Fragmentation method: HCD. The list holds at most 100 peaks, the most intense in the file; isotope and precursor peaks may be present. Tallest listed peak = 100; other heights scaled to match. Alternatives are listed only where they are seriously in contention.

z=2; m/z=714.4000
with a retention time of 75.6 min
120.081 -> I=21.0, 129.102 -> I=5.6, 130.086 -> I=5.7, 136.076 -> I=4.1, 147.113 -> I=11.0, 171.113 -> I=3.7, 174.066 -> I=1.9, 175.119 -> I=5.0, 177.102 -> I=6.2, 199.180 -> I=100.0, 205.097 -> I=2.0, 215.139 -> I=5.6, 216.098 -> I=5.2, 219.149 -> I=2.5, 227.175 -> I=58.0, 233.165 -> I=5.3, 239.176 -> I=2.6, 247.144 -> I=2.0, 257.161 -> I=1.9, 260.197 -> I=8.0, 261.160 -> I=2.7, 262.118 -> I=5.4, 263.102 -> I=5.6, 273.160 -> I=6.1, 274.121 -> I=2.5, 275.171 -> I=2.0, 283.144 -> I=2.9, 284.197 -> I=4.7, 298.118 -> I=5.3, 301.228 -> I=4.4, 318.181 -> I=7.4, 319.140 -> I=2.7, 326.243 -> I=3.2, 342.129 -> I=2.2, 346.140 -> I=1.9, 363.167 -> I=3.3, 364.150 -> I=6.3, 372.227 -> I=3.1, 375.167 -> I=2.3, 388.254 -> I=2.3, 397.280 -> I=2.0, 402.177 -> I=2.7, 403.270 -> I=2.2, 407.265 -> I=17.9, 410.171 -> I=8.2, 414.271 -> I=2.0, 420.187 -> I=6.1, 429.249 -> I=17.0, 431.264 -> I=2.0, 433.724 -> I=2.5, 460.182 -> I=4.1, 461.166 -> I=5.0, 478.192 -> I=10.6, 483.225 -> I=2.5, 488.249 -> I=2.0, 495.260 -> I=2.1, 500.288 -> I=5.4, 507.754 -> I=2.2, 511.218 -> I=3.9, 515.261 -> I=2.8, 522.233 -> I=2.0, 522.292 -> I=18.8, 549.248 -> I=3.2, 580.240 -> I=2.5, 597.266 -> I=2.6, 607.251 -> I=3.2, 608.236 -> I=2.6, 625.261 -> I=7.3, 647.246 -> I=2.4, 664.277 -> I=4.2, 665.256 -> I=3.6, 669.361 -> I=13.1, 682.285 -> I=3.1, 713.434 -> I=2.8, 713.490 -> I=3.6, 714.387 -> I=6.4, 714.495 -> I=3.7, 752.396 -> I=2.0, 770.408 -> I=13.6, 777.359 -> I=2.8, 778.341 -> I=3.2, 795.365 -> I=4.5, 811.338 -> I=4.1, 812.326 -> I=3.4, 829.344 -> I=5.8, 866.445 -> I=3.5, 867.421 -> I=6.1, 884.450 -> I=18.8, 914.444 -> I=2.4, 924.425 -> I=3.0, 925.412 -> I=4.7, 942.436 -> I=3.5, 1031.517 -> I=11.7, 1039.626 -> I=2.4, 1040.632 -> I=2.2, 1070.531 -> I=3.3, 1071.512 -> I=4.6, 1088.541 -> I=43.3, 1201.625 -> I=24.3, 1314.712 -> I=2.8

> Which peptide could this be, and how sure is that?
{"LLLGFNTFDFIK": "almost certain"}

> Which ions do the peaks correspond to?
147.113 y_1, 260.197 y_2, 407.265 y_3, 522.292 y_4, 669.361 y_5, 770.408 y_6, 884.450 y_7, 1031.517 y_8, 1088.541 y_9, 1201.625 y_10, 1314.712 y_11, 227.175 b_2, 397.280 b_4, 129.102 y_1-18, 130.086 y_1-17, 752.396 y_6-18, 866.445 y_7-18, 867.421 y_7-17, 433.724 y_7-18^2+, 507.754 y_8-17^2+, 1070.531 y_9-18, 1071.512 y_9-17, 199.180 a_2, 171.113 LG internal, 177.102 GF-28 internal, 205.097 GF internal, 216.098 NT internal, 233.165 FI-28 internal, 261.160 FI internal, 262.118 FN internal, 263.102 FD internal, 284.197 LLG internal, 318.181 LGF internal, 319.140 GFN internal, 346.140 TFD-18 internal, 363.167 FNT internal, 364.150 TFD internal, 410.171 FDF internal, 420.187 GFNT internal, 431.264 LLGF internal, 478.192 NTFD internal, 511.218 TFDF internal, 120.081 imm F